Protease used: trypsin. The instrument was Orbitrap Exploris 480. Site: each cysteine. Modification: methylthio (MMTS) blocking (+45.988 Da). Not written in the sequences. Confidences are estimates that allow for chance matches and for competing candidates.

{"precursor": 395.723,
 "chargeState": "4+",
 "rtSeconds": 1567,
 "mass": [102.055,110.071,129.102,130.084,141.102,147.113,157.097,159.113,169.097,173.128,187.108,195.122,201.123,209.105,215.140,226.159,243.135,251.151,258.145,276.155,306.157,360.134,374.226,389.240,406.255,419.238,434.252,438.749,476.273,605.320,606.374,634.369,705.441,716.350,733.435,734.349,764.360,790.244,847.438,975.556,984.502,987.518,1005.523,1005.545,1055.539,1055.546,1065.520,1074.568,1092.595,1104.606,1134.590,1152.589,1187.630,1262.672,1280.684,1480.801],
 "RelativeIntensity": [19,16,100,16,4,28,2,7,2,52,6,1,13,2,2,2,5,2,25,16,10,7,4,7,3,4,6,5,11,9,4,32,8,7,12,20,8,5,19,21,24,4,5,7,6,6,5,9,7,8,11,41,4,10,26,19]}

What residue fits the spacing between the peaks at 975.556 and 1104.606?
Here the gap is 129.050, a match for glutamate (E) with its residue mass of 129.043.

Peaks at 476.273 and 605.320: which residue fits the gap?
Taking the difference yields 129.047, in agreement with glutamate (E), residue mass 129.043.

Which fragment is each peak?
147.113 (y1 +K), 276.155 (y2 +E), 389.240 (y3 +L), 195.122 (y3++), 476.273 (y4 +S), 605.320 (y5 +E), 734.349 (y6 +E), 847.438 (y7 +I), 984.502 (y8 +H), 1055.539 (y9 +A), 1152.589 (y10 +P), 1280.684 (y11 +K), 1480.801 (y13 +SL), 187.108 (b2 +VS), 733.435 (b7), 975.556 (b9 +IE), 1104.606 (b10 +E), 129.102 (y1-H2O), 258.145 (y2-H2O), 716.350 (y6-H2O), 1134.590 (y10-H2O), 1262.672 (y11-H2O), 169.097 (b2-H2O), 159.113 (a2), 705.441 (a7), 173.128 (int SL-CO), 201.123 (int SL), 209.105 (int AH), 215.140 (int IE-CO), 243.135 (int IE), 251.151 (int HI), 306.157 (int PAH), 419.238 (int PAHI), 434.252 (int KPAH), 102.055 (imm. E), 110.071 (imm. H)

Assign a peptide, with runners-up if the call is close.
VSLKPAHIEESLEK
Estimated confidence: very strong, 99%
Alternative assignments: n/a

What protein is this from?
Guanylate cyclase (EOD39_8564, A0A662YZ26, Acipenser ruthenus), residues 2270 to 2283; number of other genes with the same peptide: 1.

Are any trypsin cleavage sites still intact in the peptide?
The peptide contains none.

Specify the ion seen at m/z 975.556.
The peak at m/z 975.556 comes from b9, that is, the first 9 residues (VSLKPAHIE), charge 1+.

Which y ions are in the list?
y1, y2, y3, y4, y5, y6, y7, y8, y9, y10, y11 and y13.